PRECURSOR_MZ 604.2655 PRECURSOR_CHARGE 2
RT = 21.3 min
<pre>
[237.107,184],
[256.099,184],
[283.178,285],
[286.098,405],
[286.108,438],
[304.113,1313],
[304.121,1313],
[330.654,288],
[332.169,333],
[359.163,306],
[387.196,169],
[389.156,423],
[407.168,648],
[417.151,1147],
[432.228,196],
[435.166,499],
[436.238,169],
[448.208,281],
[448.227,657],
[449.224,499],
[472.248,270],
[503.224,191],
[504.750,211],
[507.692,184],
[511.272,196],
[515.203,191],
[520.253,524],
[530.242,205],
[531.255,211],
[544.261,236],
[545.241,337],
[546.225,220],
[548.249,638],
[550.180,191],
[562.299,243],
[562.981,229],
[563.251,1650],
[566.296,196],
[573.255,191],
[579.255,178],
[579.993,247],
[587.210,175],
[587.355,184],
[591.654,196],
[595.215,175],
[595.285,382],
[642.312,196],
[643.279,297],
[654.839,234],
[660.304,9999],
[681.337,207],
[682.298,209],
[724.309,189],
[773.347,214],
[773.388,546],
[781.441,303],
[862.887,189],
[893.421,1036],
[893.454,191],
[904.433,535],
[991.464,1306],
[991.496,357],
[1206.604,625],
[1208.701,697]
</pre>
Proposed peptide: SESMIPN(deam)GSER, 98%
Mods: deamidation on N7
Elemental formula: C47H78N14O21S
Calculated monoisotopic mass: 1206.5187 Da
Bonds covered: 6 of 10
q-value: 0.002
Order not shown by the fragments: S1-E2, G8-R11
Assignments:
* 286.108 = b3-H2O
* 304.113 = b3
* 330.654 = y6++
* 332.169 = internal SMI
* 387.196 = y7++
* 417.151 = b4-H2O
* 435.166 = b4
* 448.227 = y4
* 520.253 = a5
* 530.242 = b5-H2O
* 545.241 = y5-H2O
* 546.225 = y5-NH3
* 548.249 = b5
* 563.251 = y5
* 643.279 = y6-NH3
* 660.304 = y6
* 773.388 = y7
* 904.433 = y8
* 991.464 = y9

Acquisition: Sample: Arabidopsis thaliana. The sample: material: seedlings; time: 10 days; extract: anti-GFP immunoprecipitation. For digestion, trypsin was used. MS/MS on timsTOF Pro, fragmentation by CID.